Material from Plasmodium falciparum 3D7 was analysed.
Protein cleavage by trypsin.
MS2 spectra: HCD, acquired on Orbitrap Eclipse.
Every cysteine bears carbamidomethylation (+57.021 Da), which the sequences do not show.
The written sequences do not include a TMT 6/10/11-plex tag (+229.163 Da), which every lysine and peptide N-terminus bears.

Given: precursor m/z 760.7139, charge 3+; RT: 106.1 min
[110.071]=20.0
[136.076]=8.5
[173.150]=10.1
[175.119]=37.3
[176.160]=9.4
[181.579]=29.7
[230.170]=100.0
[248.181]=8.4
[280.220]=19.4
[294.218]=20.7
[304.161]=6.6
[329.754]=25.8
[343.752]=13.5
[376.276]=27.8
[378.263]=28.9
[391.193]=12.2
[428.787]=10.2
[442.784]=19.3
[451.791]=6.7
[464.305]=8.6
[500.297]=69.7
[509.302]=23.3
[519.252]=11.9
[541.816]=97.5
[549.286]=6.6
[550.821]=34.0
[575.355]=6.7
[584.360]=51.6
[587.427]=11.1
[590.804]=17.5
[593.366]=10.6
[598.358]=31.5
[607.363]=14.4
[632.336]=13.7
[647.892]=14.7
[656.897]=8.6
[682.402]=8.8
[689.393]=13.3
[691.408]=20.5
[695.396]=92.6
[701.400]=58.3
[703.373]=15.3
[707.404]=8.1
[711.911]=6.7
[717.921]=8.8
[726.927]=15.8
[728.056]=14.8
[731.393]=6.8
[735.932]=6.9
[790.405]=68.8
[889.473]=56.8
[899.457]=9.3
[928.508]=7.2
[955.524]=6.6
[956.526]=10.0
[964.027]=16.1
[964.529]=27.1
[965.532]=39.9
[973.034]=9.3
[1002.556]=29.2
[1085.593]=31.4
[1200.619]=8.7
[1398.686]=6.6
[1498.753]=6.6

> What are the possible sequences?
{"KVS[+79.9663]EDT[+79.9663]IVSAIQSER": "99%"}

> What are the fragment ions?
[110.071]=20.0 [?]
[136.076]=8.5 [?]
[173.150]=10.1 [?]
[175.119]=37.3 [y1]
[176.160]=9.4 [?]
[181.579]=29.7 [?]
[230.170]=100.0 [tag ion]
[248.181]=8.4 [?]
[280.220]=19.4 [?]
[294.218]=20.7 [b1^2]
[304.161]=6.6 [y2]
[329.754]=25.8 [?]
[343.752]=13.5 [b2^2]
[376.276]=27.8 [?]
[378.263]=28.9 [b3-H3PO4^2]
[391.193]=12.2 [y3]
[428.787]=10.2 [?]
[442.784]=19.3 [b4-H3PO4^2]
[451.791]=6.7 [?]
[464.305]=8.6 [?]
[500.297]=69.7 [b5-H3PO4^2]
[509.302]=23.3 [?]
[519.252]=11.9 [y4]
[541.816]=97.5 [?]
[549.286]=6.6 [b5^2]
[550.821]=34.0 [?]
[575.355]=6.7 [?]
[584.360]=51.6 [?]
[587.427]=11.1 [b1]
[590.804]=17.5 [b6-H3PO4^2]
[593.366]=10.6 [?]
[598.358]=31.5 [?]
[607.363]=14.4 [?]
[632.336]=13.7 [y5]
[647.892]=14.7 [?]
[656.897]=8.6 [?]
[682.402]=8.8 [?]
[689.393]=13.3 [?]
[691.408]=20.5 [?]
[695.396]=92.6 [?]
[701.400]=58.3 [?]
[703.373]=15.3 [y6]
[707.404]=8.1 [?]
[711.911]=6.7 [?]
[717.921]=8.8 [?]
[726.927]=15.8 [?]
[728.056]=14.8 [prec-H3PO4^3]
[731.393]=6.8 [?]
[735.932]=6.9 [?]
[790.405]=68.8 [y7]
[889.473]=56.8 [y8]
[899.457]=9.3 [?]
[928.508]=7.2 [?]
[955.524]=6.6 [?]
[956.526]=10.0 [?]
[964.027]=16.1 [?]
[964.529]=27.1 [b4-H2O]
[965.532]=39.9 [?]
[973.034]=9.3 [?]
[1002.556]=29.2 [y9]
[1085.593]=31.4 [y10-H3PO4]
[1200.619]=8.7 [y11-H3PO4]
[1398.686]=6.6 [?]
[1498.753]=6.6 [?]

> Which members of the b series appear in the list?
b1, b2 and b5.

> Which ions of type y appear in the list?
y1, y2, y3, y4, y5, y6, y7, y8 and y9.